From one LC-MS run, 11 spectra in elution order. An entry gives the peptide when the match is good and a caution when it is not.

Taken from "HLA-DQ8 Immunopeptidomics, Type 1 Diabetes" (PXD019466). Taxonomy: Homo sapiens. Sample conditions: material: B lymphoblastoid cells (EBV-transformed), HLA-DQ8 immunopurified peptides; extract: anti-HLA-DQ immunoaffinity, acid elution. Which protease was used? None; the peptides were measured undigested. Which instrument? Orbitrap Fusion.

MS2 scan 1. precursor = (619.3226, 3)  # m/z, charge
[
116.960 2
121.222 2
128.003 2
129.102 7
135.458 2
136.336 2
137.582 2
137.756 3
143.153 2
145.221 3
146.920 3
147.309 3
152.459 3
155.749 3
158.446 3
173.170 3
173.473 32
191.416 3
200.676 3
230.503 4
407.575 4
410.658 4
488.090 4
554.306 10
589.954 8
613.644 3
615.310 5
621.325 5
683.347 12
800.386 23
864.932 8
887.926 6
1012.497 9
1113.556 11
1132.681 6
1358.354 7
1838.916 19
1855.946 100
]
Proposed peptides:
1. KKDQDKTDTLEHELR - probable
Fragment ions: 1855.946 [parent], 800.386 [y13^2], 683.347 [y5], 1113.556 [y9], 554.306 [y4], 1012.497 [y8], 129.102 [b2^2], 615.310 [b5], 621.325 [y10^2], 613.644 [parent-NH3^3]

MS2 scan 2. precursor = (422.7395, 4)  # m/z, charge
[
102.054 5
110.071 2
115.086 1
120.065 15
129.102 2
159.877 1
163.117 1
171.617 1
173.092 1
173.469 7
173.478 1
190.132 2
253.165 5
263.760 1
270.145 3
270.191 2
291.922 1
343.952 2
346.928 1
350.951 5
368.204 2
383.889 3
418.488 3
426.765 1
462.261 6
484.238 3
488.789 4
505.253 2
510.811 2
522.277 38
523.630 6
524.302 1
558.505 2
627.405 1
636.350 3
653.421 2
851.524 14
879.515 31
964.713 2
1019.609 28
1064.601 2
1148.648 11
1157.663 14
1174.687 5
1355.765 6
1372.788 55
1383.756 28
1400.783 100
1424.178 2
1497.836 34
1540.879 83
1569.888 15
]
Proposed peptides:
1. LRHDGRLVARPEPAT - probable
Fragment ions: 1400.783 [b12], 1372.788 [a12], 522.277 [b4], 1497.836 [b13], 1383.756 [b12-NH3], 120.065 [y1], 1157.663 [b10-NH3], 1148.648 [y11-H2O], 523.630 [b14^3], 253.165 [b2-NH3], 102.054 [y1-H2O], 1174.687 [b10], 270.145 [y3-H2O], 368.204 [b6^2], 270.191 [b2], 110.071 [immonium H], 505.253 [b4-NH3], 173.092 [y2-H2O]

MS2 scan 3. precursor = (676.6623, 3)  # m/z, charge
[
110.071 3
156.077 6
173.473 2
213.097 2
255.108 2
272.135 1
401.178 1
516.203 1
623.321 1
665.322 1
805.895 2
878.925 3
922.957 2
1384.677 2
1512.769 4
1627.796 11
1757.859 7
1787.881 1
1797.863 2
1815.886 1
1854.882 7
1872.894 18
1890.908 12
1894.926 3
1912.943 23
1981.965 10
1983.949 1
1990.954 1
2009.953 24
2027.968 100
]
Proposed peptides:
1. DRPFERTITMHKDSTGH - probable
Fragment ions: 2027.968 [parent], 1912.943 [y16], 1872.894 [b16], 1627.796 [b13], 1854.882 [b16-H2O], 156.077 [y1], 1512.769 [b12], 1894.926 [y16-H2O], 878.925 [y15^2], 110.071 [immonium H], 1797.863 [b15-H2O], 255.108 [b2-NH3], 213.097 [y2], 1384.677 [b11], 805.895 [b13-NH3^2], 401.178 [y4], 272.135 [b2], 516.203 [y5], 1815.886 [b15], 1787.881 [a15]

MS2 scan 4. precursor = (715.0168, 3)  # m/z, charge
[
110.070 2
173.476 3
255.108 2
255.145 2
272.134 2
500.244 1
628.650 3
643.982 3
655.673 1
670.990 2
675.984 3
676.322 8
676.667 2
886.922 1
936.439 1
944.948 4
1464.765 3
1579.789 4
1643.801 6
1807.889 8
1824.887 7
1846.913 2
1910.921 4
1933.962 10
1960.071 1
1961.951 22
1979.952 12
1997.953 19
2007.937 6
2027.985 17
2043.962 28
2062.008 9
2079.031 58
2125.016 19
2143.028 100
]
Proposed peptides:
1. DRPFERTITM[+15.9949]HKDSTGHV - uncertain
Fragment ions: 2143.028 [parent], 1961.951 [b17-CH4SO], 2027.985 [y17], 1807.889 [y16-CH4SO], 1824.887 [b16-CH4SO], 1643.801 [b13], 2007.937 [b17-H2O], 1579.789 [b13-CH4SO], 944.948 [b16^2], 1464.765 [b12-CH4SO], 255.145 [y2], 110.070 [immonium H], 272.134 [b2], 676.667 [y17^3], 255.108 [b2-NH3], 500.244 [y5], 936.439 [y16^2]

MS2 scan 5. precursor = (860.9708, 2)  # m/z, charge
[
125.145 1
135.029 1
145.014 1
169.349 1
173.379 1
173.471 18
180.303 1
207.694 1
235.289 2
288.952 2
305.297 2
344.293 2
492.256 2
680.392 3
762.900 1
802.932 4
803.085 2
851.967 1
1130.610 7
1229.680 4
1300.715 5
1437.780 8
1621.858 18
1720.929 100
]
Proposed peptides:
1. VPSHAVVARTVGGKEDV - probable
Fragment ions: 1720.929 [parent], 1621.858 [y16], 1437.780 [y14], 1130.610 [y11], 1300.715 [y13], 1229.680 [y12], 680.392 [b14^2], 492.256 [b5], 762.900 [y15^2], 851.967 [parent-H2O^2]

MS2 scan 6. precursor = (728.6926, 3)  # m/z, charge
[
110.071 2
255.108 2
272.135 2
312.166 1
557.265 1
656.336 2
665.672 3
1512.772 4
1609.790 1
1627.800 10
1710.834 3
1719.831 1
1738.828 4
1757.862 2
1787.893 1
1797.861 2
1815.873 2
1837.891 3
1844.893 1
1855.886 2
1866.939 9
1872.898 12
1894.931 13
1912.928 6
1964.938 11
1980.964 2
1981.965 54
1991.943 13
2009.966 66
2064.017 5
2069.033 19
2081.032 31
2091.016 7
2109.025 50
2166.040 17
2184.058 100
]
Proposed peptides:
1. DRPFERTITMHKDSTGHVG - probable
Fragment ions: 2184.058 [parent], 2009.966 [b17], 1981.965 [a17], 2109.025 [b18], 2081.032 [a18], 2069.033 [y18], 1894.931 [y17-H2O], 1991.943 [b17-H2O], 1872.898 [b16], 1627.800 [b13], 2091.016 [b18-H2O], 1912.928 [y17], 1512.772 [b12], 110.071 [immonium H], 1855.886 [b16-NH3], 1797.861 [b15-H2O], 255.108 [b2-NH3], 1815.873 [b15], 272.135 [b2], 1609.790 [b13-H2O], 557.265 [y6], 312.166 [y3], 1844.893 [a16], 1787.893 [a15]

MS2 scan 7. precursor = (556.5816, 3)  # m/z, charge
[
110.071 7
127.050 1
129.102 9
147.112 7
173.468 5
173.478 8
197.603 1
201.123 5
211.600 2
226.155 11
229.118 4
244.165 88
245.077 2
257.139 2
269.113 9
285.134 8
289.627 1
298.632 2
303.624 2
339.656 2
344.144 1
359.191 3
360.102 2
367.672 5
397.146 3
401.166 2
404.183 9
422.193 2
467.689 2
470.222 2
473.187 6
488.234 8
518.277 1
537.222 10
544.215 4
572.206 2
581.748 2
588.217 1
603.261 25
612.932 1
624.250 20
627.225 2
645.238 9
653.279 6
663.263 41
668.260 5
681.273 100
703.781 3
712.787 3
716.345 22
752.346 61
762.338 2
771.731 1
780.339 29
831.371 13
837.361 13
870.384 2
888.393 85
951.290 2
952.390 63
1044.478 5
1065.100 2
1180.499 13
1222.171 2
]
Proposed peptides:
1. HFHDSGVGDLDEDPK - secure
Fragment ions: 681.273 [b6], 244.165 [y2], 888.393 [y8], 952.390 [b9], 752.346 [a7], 663.263 [b6-H2O], 780.339 [b7], 603.261 [y5], 716.345 [y6], 624.250 [b5], 1180.499 [b11], 831.371 [y7], 837.361 [b8], 226.155 [y2-H2O], 537.222 [b4], 129.102 [y1-H2O], 404.183 [b3-H2O], 269.113 [b4^2], 285.134 [b2], 488.234 [y4], 147.112 [y1], 110.071 [immonium H], 653.279 [a6], 473.187 [int. DLDE], 1044.478 [y10], 201.123 [int. DL-CO], 229.118 [int. DL], 397.146 [int. HDSG], 703.781 [b13-H2O^2], 712.787 [b13^2], 359.191 [y3], 257.139 [a2], 303.624 [b5-H2O^2], 581.748 [b11-H2O^2], 422.193 [b3], 401.166 [int. GDLD], 245.077 [int. DE], 870.384 [y8-H2O], 211.600 [b3^2], 360.102 [int. DED], 470.222 [y4-H2O], 467.689 [b9-H2O^2], 344.144 [int. DLD]

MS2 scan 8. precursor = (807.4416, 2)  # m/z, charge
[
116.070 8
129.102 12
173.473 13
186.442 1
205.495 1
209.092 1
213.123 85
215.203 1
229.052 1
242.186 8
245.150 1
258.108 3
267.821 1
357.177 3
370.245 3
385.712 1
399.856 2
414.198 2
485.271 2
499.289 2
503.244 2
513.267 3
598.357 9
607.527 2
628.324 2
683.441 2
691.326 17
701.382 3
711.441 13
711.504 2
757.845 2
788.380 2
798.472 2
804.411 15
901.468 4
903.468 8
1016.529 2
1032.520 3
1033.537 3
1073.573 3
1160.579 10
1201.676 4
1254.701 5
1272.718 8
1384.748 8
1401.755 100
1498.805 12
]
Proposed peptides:
1. LKQEVISTSSKAEPP - secure
Fragment ions: 1401.755 [b13], 213.123 [y2], 711.441 [b6], 1498.805 [b14], 598.357 [b5], 116.070 [y1], 242.186 [b2], 1272.718 [b12], 1384.748 [b13-NH3], 1254.701 [b12-H2O], 1201.676 [b11], 258.108 [int. QE], 701.382 [b13^2], 370.245 [b3], 357.177 [int. QEV], 1073.573 [b10], 1016.529 [y10], 798.472 [b7], 628.324 [y6], 683.441 [a6], 485.271 [b9-NH3^2], 499.289 [b4]

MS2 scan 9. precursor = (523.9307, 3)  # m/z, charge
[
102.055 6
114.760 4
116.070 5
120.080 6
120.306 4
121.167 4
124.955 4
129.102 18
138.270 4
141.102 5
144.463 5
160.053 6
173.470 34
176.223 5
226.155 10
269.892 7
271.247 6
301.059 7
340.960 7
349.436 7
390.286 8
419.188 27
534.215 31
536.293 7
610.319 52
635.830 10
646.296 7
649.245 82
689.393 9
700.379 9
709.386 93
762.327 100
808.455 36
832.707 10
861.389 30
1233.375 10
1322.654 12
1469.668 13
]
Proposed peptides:
1. GPKPTEVVLDDDRE - probable
Fragment ions: 762.327 [y6], 709.386 [b7], 649.245 [y5], 610.319 [b6], 808.455 [b8], 534.215 [y4], 861.389 [y7], 419.188 [y3], 226.155 [int. PK], 102.055 [immonium E]

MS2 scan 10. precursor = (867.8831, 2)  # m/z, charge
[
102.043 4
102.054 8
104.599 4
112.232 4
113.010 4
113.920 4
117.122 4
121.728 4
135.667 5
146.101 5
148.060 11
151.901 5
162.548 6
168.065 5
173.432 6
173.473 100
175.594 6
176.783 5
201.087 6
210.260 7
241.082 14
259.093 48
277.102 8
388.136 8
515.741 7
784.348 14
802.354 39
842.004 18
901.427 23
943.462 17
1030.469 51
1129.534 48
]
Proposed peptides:
1. ADGSEDKVVEVAEEEE - probable
Fragment ions: 1030.469 [b10], 1129.534 [b11], 259.093 [y2-H2O], 802.354 [b8], 901.427 [b9], 784.348 [b8-H2O], 148.060 [y1], 388.136 [y3-H2O], 277.102 [y2], 102.054 [immonium E], 515.741 [b10^2], 201.087 [int. AE]

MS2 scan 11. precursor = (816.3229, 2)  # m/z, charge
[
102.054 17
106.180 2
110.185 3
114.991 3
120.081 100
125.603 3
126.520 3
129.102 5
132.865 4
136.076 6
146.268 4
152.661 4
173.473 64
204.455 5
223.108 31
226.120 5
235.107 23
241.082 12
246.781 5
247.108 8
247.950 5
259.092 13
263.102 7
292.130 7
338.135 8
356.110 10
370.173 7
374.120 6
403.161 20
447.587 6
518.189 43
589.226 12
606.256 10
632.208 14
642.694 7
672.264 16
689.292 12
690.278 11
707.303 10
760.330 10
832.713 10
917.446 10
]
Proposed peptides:
1. QYQDATAEEEEDFG - probable
Fragment ions: 120.081 [immonium F], 518.189 [b4-NH3], 223.108 [y2], 235.107 [int. DF-CO], 403.161 [b3-NH3], 102.054 [immonium E], 259.092 [int. EE], 689.292 [b6-H2O], 241.082 [int. EE-H2O], 589.226 [b5-NH3], 690.278 [b6-NH3], 760.330 [b7-H2O], 356.110 [int. EED-H2O], 606.256 [b5], 707.303 [b6], 338.135 [y3], 292.130 [b2], 263.102 [int. DF], 136.076 [immonium Y], 374.120 [int. EED]